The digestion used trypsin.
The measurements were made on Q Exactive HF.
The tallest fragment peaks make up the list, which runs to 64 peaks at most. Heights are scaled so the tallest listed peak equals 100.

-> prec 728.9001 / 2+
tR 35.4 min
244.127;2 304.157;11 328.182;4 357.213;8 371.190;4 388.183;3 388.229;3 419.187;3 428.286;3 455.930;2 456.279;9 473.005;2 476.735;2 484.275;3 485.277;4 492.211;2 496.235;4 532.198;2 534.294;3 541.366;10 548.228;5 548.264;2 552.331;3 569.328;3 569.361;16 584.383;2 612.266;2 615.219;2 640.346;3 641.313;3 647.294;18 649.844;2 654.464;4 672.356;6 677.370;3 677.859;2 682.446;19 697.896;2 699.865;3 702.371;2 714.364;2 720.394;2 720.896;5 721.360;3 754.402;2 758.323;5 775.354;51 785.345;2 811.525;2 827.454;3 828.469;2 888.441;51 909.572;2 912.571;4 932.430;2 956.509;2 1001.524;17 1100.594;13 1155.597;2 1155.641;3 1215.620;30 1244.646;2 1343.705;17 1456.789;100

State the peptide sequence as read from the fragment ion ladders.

A precursor at m/z 728.9001 with charge 2+ means a neutral mass of 1455.786 Da.

y ions in order from the C-terminus, measured from water plus a proton (19.018):
y2 304.157: +285.139 = a gap that fits E + R, or V + W (order open)
y3 419.187: +115.030 = D
y4 548.228: +129.041 = E
y5 647.294: +99.066 = V
y6 775.354: +128.060 = Q
y7 888.441: +113.087 = L/I
y8 1001.524: +113.083 = L/I
y9 1100.594: +99.070 = V
y10 1215.620: +115.026 = D
y11 1343.705: +128.085 = K
Last y -> MH+ (whole peptide): 113.09 = L/I

b series | from N-terminus | start H+ (1.007):
b? 357.213: +356.206 = an unassigned stretch
b? 456.279: +99.066 = V
b? 569.361: +113.082 = L/I
b? 682.446: +113.085 = L/I
b? 909.572: +227.126 = a gap that fits A + R, or L/I + N, or Q + V (order open)

Putting the steps together: LKDVLLQVED<gap 285.139>. This is not a full sequence. L is written for L/I.

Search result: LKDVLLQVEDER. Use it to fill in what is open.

285.139: ER, 285.144 by calculation
Its calculated mass is 1455.793 Da, and the precursor gives 1455.786.

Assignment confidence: 99%
Fragment ions:
m/z 1456.789: prec
m/z 775.354: y6
m/z 888.441: y7
m/z 1215.620: y10
m/z 682.446: b6
m/z 647.294: y5
m/z 1343.705: y11
m/z 1001.524: y8
m/z 569.361: b5
m/z 1100.594: y9
m/z 304.157: y2
m/z 541.366: a5
m/z 456.279: b4
m/z 357.213: b3
m/z 672.356: y11++
m/z 548.228: y4
m/z 758.323: y6-NH3
m/z 419.187: y3
m/z 428.286: a4
m/z 388.183: y6++
m/z 552.331: b5-NH3
m/z 720.394: prec-NH3++
m/z 909.572: b8
m/z 244.127: internal KD